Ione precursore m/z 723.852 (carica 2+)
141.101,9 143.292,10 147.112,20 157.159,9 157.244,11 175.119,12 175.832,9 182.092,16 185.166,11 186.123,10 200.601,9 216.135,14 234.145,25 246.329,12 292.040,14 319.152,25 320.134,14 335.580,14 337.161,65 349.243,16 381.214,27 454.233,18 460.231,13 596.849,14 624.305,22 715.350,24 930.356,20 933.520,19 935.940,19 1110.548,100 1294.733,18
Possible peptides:
* QAHPQIDFEFSK, 90%
Chemical formula: C66H95N17O20
Calculated mass: 1445.6939 Da
Source protein: histidine kinase (B9G79_04175, A0A1Z3N5S2)
Location: 598-609
Organism: Bdellovibrio bacteriovorus
Precursor neutral mass: 1445.689 Da
Peak annotations: 147.112 -> y1 | 182.092 -> b2-18 | 216.135 -> y2-18 | 234.145 -> y2 | 319.152 -> b3-18 | 320.134 -> b3-17 | 337.161 -> b3 | 381.214 -> y3 | 624.305 -> y10^2 | 1110.548 -> y9

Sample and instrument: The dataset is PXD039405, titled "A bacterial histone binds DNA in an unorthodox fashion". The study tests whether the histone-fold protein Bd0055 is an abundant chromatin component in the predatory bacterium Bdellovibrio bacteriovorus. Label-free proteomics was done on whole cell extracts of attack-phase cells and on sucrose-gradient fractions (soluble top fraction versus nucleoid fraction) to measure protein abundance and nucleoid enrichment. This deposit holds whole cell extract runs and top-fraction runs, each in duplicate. The sample: organism: Bdellovibrio bacteriovorus; material: cells; extract: whole cell extract; method: Q Exactive, HCD, 120 min gradient. Protease: trypsin. Fragmentation | HCD.